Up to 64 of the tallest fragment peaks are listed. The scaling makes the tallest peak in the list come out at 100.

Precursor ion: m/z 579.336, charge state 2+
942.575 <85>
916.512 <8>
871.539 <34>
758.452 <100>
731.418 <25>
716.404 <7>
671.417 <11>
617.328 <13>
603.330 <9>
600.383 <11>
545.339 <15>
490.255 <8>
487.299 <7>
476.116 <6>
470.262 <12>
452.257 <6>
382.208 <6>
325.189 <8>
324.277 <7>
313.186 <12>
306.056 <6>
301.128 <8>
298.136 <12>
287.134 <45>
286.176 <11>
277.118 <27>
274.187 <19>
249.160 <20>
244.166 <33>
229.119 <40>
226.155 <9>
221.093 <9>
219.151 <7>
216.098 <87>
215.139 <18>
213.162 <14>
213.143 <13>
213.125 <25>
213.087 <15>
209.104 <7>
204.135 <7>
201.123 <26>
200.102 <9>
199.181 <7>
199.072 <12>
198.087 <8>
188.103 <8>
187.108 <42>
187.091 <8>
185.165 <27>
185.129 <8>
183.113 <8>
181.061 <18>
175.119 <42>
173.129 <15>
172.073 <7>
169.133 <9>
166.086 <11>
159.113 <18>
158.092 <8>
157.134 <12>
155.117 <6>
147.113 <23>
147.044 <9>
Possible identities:
1. SQAISAIQALR | firm, 99%
Chemical formula: C49H88N16O16
Theoretical neutral mass: 1156.6564 Da
Share of listed intensity explained: 41%
Source protein: Mediator of RNA polymerase II transcription subunit 27 (MED27, Q6P2C8)
Location: 15-25
Protein's organism: Homo sapiens
Specificity: one end was not made by the enzyme
Peak annotations:
- y(7), 758.452
- b(2), 216.098
- y(9), 942.575
- b(3), 287.134
- y(1), 175.119
- y(8), 871.539
- int QAI, 313.186
- b(2)-NH3, 199.072
- y(6), 671.417
- y(5), 600.383
- b(2)-H2O, 198.087
- y(1)-NH3, 158.092
- a(2), 188.103
- y(4), 487.299
- b(4)-H2O, 382.208

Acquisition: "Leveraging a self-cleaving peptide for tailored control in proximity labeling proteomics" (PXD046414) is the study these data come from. Material from Homo sapiens was analysed. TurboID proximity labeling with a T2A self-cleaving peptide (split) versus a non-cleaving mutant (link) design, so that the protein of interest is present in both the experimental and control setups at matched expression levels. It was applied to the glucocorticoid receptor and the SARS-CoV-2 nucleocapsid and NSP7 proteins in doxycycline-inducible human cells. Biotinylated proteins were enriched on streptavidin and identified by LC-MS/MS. Proteins were proteolysed with trypsin. Mass spectrometer: Q Exactive HF. Fragment m/z values are singly charged equivalents where a charge could be assigned, and as recorded otherwise.